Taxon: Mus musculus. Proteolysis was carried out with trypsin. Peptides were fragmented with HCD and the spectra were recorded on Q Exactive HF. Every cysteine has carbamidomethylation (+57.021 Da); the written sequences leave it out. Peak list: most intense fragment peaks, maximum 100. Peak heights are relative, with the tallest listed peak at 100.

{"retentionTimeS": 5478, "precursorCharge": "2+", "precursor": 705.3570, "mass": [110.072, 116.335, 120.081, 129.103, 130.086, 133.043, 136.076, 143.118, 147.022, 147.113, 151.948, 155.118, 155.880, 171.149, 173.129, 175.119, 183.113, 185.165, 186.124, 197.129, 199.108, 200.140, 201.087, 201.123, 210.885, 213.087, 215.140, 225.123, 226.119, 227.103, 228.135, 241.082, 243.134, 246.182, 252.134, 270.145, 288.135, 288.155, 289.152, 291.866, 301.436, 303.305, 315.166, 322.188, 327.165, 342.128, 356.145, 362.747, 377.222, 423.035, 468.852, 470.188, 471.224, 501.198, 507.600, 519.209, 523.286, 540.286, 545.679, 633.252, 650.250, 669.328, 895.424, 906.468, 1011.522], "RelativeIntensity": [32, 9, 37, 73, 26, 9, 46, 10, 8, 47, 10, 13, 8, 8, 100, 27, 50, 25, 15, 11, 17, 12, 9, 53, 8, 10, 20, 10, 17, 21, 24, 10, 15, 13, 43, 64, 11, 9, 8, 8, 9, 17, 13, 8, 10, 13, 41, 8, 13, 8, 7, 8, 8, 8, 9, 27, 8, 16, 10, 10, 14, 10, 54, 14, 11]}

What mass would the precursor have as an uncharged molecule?
1408.699 Da [(m/z − 1.00728) × 2].

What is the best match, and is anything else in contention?
LSSLNPEEYMVK
Chance of being right: 0.99
Other possibilities: n/a

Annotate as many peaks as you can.
129.103,y1-H2O
130.086,y1-NH3
136.076,Y immonium
147.113,y1
173.129,a2
183.113,b2-H2O
201.123,b2
246.182,y2
270.145,b3-H2O
288.155,b3
315.166,int(SLN)
356.145,int(PEE)
377.222,y3
470.188,int(NPEE)
519.209,int(PEEY)
540.286,y4
650.250,int(PEEYM)
669.328,y5
895.424,y7

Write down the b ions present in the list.
b2 and b3.